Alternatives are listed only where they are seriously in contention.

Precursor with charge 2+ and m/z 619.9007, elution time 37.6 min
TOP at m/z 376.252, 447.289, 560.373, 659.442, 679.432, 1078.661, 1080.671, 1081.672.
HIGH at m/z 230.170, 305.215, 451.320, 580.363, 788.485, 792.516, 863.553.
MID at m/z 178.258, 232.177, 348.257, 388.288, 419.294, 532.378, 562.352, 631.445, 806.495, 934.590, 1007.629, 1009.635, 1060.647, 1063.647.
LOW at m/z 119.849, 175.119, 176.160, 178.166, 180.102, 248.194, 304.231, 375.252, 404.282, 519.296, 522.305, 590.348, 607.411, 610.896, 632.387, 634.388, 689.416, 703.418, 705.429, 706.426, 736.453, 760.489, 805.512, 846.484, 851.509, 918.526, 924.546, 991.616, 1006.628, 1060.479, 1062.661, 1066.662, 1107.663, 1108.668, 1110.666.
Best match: [TMTpro]-AAGGAK[TMTpro]R [0.80]
Fragment assignments: y1 +R (175.12), y2 +K[TMTpro] (607.41), y5 +GGA (792.52), y6 +A (863.55), b1 +[TMTpro]-A (376.25), b2 +A (447.29), a1 (348.26), a2 (419.29), parent-18^2+ (610.90), intact tag (305.22)

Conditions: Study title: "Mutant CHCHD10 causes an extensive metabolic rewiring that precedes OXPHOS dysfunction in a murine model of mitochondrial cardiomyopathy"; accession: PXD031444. The biological source of the sample is Mus musculus. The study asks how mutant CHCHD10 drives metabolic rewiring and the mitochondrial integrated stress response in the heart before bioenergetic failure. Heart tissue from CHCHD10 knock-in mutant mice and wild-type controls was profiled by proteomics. The digestion used trypsin. Measured on Orbitrap Fusion Lumos (HCD).